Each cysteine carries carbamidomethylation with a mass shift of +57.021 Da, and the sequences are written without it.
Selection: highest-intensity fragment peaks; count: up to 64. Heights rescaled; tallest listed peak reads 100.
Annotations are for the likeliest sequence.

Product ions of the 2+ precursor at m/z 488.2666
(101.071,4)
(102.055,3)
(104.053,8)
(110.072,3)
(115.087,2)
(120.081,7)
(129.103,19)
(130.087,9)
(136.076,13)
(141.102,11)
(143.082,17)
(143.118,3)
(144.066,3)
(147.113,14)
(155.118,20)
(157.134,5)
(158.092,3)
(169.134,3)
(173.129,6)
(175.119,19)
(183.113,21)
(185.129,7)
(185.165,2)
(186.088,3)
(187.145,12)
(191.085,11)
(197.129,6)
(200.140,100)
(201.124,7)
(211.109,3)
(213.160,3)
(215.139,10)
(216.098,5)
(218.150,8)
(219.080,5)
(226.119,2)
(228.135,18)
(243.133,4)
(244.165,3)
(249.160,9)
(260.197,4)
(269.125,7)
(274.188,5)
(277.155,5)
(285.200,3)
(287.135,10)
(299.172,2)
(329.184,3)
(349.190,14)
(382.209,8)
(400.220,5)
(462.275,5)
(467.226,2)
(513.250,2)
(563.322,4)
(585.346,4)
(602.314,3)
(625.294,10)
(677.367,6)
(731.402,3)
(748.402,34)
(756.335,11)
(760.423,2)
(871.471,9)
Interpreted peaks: 147.11 -> y1 +K | 218.15 -> y2 +A | 349.19 -> y3 +M | 462.28 -> y4 +L | 563.32 -> y5 +T | 677.37 -> y6 +N | 748.40 -> y7 +A | 228.14 -> b2 +NI | 299.17 -> b3 +A | 129.10 -> y1-18 | 130.09 -> y1-17 | 201.12 -> y2-17 | 211.11 -> b2-17 | 200.14 -> a2 | 157.13 -> internal IA-28 | 158.09 -> internal AN-28 | 185.13 -> internal IA | 186.09 -> internal AN | 187.15 -> internal TL-28 | 197.13 -> internal TL-18 | 215.14 -> internal TL | 216.10 -> internal NT | 269.13 -> internal ANT-18 | 287.14 -> internal ANT | 329.18 -> internal NTL | 400.22 -> internal IANT | 104.05 -> immonium M
Rank 1: NIANTLMAK [near certain]
Calculated monoisotopic mass: 974.5219 Da; Mass error: -3.3 ppm; Matched intensity: 57%; Backbone bonds with an ion: 7 of 8; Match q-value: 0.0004; Source protein: Pre-mRNA-processing factor 6 (PRPF6, O94906); Position in protein: 794-802; Protein's organism: Homo sapiens; Stretches of unproven order: N1-I2

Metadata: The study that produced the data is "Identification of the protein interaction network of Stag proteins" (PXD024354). Sample origin: Homo sapiens. Sample details: strain: HCT116 RAD21-mAID-mClover OsTIR1; material: chromatin-bound protein immunoprecipitate. Peptides were generated by digestion with trypsin. MS instrument: Q Exactive. Processing: isotope clusters collapsed and converted to charge 1; other peaks left as measured.